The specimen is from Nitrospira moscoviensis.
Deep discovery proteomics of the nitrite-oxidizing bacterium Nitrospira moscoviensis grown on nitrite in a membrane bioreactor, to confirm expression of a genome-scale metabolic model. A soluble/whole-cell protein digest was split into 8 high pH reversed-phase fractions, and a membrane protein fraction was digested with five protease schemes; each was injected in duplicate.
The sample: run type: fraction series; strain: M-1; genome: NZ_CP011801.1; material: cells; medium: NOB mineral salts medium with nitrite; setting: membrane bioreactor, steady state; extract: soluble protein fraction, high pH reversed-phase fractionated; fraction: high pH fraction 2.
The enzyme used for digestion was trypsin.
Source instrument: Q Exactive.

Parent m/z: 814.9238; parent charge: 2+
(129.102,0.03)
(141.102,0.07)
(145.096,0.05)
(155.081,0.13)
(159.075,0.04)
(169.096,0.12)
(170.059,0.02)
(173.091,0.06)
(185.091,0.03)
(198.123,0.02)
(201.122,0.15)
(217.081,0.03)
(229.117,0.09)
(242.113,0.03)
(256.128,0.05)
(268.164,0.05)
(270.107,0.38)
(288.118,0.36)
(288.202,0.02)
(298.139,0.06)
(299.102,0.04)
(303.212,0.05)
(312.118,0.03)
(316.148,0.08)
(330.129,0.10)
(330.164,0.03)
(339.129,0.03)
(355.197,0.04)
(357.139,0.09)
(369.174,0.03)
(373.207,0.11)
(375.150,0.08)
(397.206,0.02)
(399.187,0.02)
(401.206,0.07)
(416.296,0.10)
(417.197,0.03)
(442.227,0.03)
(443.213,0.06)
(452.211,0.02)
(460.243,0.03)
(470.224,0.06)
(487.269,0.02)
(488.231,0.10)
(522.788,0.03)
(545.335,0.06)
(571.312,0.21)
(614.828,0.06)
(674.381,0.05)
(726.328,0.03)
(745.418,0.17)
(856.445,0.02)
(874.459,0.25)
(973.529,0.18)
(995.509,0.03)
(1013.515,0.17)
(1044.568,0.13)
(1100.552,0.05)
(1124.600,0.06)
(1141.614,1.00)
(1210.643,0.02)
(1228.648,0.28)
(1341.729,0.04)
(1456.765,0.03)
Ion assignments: 303.212 -> y2 | 416.296 -> y3 | 545.335 -> y4 | 674.381 -> y5 | 745.418 -> y6 | 874.459 -> y7 | 973.529 -> y8 | 487.269 -> y8^2+ | 1044.568 -> y9 | 522.788 -> y9^2+ | 1141.614 -> y10 | 571.312 -> y10^2+ | 1228.648 -> y11 | 614.828 -> y11^2+ | 1341.729 -> y12 | 1456.765 -> y13 | 173.091 -> b2 | 288.118 -> b3 | 401.206 -> b4 | 488.231 -> b5 | 129.102 -> y1-18 | 856.445 -> y7-18 | 1124.600 -> y10-17 | 1210.643 -> y11-18 | 155.081 -> b2-18 | 270.107 -> b3-18 | 470.224 -> b5-18 | 145.096 -> a2 | 373.207 -> a4 | 141.102 -> internal PA-28 | 169.096 -> internal PA | 185.091 -> internal SP | 201.122 -> internal LS | 217.081 -> internal TD | 229.117 -> internal DL | 256.128 -> internal SPA | 268.164 -> internal PAV | 298.139 -> internal DLS-18 | 312.118 -> internal EAE-18 | 316.148 -> internal DLS | 330.129 -> internal EAE | 330.164 -> internal TDL | 355.197 -> internal SPAV | 397.206 -> internal PAVE | 417.197 -> internal TDLS | 443.213 -> internal AEEI
Suggested sequence: ATDLSPAVEAEEIRK (0.99)
Mods: none
Formula: C69H117N19O26
Theoretical neutral mass: 1627.8417 Da
Precursor error: -5.3 ppm
Share of listed intensity explained: 87%
Bond coverage: 12 of 14
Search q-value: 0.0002
From protein: Trigger factor (tig, A0A0K2G6S9)
Residues: 337-351
Protein's organism: Nitrospira moscoviensis
Precursor neutral mass: 1627.833 Da